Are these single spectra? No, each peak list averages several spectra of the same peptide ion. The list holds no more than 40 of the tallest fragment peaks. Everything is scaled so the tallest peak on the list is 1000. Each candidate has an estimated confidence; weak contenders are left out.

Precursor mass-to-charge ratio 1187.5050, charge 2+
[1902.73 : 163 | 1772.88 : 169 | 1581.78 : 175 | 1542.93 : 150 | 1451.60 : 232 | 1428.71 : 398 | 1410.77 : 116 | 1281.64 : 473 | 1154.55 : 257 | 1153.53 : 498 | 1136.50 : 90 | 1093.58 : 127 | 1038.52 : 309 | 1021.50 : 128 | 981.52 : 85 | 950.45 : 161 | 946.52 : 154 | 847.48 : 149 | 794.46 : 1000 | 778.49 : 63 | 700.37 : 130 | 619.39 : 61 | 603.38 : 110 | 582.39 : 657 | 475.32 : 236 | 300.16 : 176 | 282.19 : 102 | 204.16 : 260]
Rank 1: NDEIMDDLFKDDEPDSYANK
Chance of being right: 99%
Calculated mass: 2372.9955 Da | Cleavages seen: 9 of 19
Fragment assignments: 582.39 [y5+]; 603.38 [b5+]; 700.37 [b6-H2O+]; 794.46 [y7+]; 946.52 [b8+]; 1021.50 [y9-NH3+]; 1038.52 [y9+]; 1093.58 [b9+]; 1136.50 [y10-NH3+]; 1153.53 [y10+]; 1154.55 [y10+ isotope]; 1281.64 [y11+]; 1410.77 [y12-H2O+]; 1428.71 [y12+]; 1451.60 [b12+]; 1902.73 [y16+]

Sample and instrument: Taxonomy: Zea mays. Peptide fragmentation: HCD. Fragments were measured at unit resolution, so match them within 0.5 m/z.